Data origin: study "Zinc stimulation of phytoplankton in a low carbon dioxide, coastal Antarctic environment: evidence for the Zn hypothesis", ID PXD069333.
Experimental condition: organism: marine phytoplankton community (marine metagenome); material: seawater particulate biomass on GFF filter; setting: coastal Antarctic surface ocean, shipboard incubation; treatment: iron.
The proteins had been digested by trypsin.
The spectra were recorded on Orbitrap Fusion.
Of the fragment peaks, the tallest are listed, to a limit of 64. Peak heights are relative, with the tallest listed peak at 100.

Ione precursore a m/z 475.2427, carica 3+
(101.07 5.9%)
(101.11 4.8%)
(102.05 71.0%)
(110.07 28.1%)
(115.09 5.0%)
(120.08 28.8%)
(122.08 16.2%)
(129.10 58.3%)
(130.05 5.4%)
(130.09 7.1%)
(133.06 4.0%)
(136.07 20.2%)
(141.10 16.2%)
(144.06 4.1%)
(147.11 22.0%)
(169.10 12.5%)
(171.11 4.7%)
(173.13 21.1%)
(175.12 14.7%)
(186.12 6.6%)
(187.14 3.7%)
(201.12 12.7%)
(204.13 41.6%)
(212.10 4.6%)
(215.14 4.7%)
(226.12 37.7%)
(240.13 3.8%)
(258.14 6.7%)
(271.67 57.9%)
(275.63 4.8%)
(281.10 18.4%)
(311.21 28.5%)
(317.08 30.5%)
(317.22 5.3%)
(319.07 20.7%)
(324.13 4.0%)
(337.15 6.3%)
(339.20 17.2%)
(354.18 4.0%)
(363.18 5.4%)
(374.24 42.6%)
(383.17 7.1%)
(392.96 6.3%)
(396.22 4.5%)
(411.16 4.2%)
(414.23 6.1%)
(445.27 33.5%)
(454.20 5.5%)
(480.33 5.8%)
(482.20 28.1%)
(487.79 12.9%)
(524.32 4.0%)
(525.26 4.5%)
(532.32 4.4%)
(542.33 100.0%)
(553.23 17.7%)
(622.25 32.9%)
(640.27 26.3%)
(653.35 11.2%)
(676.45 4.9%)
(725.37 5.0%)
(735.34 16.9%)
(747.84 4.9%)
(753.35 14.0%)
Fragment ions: y1 at 147.11, y2 at 204.13, y3 at 317.22, y4 at 374.24, y5 at 445.27, y6 at 542.33, y6(2+) at 271.67, b4 at 411.16, b5 at 482.20, b6 at 553.23, b7 at 640.27, b8 at 753.35, y1-18 at 129.10, y1-17 at 130.09, y2-18 at 186.12, y7-18 at 653.35, b7-18 at 622.25, b8-18 at 735.34, a4 at 383.17, a5 at 454.20, internal PA-28 at 141.10, internal PA at 169.10, internal GL at 171.11, internal SL-28 at 173.13, internal SL at 201.12, internal PAG at 226.12, internal DHA at 324.13, internal PAGL at 339.20, internal PAGLG at 396.22, imm(K) at 101.11, imm(E) at 102.05, imm(H) at 110.07
Proposed peptide: GTDHAASLEPAGLGK [very high, 99%]
Molecular formula: C60H98N18O22
Error: -2.8 ppm
Intensity explained: 72%
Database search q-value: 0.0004
Measured neutral mass: 1422.706 Da
Stretches of unproven order: G1-H4